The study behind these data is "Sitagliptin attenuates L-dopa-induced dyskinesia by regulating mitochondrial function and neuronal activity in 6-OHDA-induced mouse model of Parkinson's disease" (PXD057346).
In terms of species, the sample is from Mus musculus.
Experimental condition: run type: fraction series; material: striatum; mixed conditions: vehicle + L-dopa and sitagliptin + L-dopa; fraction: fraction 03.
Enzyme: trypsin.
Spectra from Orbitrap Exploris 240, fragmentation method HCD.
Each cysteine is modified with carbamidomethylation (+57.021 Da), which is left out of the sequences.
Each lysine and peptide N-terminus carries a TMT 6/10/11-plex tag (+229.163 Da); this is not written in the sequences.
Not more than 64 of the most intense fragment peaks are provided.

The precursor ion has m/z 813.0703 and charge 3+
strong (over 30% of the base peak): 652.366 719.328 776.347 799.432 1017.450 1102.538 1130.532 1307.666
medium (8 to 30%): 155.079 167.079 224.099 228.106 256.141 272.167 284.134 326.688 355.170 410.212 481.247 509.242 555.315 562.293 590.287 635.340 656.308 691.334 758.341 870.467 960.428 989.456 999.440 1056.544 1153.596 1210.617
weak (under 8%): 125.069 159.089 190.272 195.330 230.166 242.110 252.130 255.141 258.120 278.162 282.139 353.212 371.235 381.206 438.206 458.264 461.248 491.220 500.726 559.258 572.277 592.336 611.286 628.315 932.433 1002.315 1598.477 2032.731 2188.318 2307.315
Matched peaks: 652.366 y6; 1017.450 b9; 1307.666 y12; 776.347 b6; 719.328 b5; 799.432 y7; 1130.532 b10; 1102.538 a10; 590.287 b4; 870.467 y8; 960.428 b8; 555.315 y5; 155.079 GP internal; 256.141 PW-CO internal; 509.242 PGPWA internal; 224.099 GPS-H2O internal; 1153.596 y10; 999.440 b9-H2O; 355.170 PWA internal; 691.334 a5; 272.167 y2; 635.340 y6-NH3; 284.134 PW internal; 758.341 b6-H2O; 1210.617 y11; 1056.544 y9; 656.308 PGPWAF internal; 326.688 y6++; 562.293 a4; 989.456 a9; 932.433 a8; 255.141 y2-NH3; 461.248 b3; 438.206 PGPW internal; 159.089 Imm-W; 458.264 y4; 381.206 PPSV internal; 278.162 y5++; 230.166 whole tag; 252.130 PGP internal; 242.110 GPS internal; 258.120 WA internal; 371.235 y3; 572.277 b4-H2O; 282.139 PPS internal
Possible sequences:
  GSSEEGPSGLPGPWAFPPSVPR | 99%
PTMs: only the fixed ones
Monoisotopic mass: 2436.2277 Da
Explained intensity: 87%
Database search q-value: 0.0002
Source protein: Phosphatidylinositol 4,5-bisphosphate 5-phosphatase A (Inpp5j, P59644)
Location: 932-953
Precursor neutral mass: 2436.189 Da
Order not shown by the fragments: G1-S3, P7-S8, P21-R22